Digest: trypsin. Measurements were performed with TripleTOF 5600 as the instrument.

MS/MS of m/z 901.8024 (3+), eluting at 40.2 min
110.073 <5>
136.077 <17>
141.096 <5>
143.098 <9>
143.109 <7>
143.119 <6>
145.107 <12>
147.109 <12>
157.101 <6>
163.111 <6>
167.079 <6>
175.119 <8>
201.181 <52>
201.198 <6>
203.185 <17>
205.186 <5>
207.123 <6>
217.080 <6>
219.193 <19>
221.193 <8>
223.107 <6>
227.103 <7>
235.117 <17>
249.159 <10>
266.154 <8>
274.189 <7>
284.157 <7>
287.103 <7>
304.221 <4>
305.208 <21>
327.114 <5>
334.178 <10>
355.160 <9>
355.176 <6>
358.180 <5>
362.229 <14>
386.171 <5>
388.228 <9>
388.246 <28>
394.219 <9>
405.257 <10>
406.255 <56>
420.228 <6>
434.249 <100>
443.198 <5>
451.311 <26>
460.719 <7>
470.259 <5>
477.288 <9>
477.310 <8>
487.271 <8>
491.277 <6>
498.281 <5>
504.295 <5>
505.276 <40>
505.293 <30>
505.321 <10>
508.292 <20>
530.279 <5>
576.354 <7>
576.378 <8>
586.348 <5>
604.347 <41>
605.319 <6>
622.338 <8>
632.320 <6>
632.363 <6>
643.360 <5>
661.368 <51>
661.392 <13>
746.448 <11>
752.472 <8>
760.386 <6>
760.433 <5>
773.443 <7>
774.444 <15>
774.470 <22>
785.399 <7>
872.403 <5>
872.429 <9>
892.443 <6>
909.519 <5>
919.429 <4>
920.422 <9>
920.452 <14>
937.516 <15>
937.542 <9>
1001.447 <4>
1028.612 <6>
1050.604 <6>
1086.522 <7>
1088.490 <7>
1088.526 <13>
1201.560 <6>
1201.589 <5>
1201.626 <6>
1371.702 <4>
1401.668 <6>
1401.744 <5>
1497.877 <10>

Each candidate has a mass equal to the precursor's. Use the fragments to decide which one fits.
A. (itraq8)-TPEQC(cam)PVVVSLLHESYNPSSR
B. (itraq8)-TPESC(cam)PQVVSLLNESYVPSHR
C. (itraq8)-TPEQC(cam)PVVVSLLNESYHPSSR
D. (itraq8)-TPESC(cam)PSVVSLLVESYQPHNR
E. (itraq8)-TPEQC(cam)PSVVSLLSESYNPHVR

E, namely (itraq8)-TPEQC(cam)PSVVSLLSESYNPHVR.

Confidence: secure
Ion assignments:
- b1, 406.26
- a3, 604.35
- y4, 508.29
- imm Y, 136.08
- b5, 920.45
- y9, 1088.53
- y3-NH3, 394.22
- y7, 872.43
- y5, 622.34
- y1, 175.12
- y2, 274.19
- y6, 785.40
- b7-H2O, 1086.52
- y4-NH3, 491.28
- a5, 892.44
- y5-NH3, 605.32
- b3, 632.36
- imm H, 110.07
- y10, 1201.59
- b10-H2O, 1371.70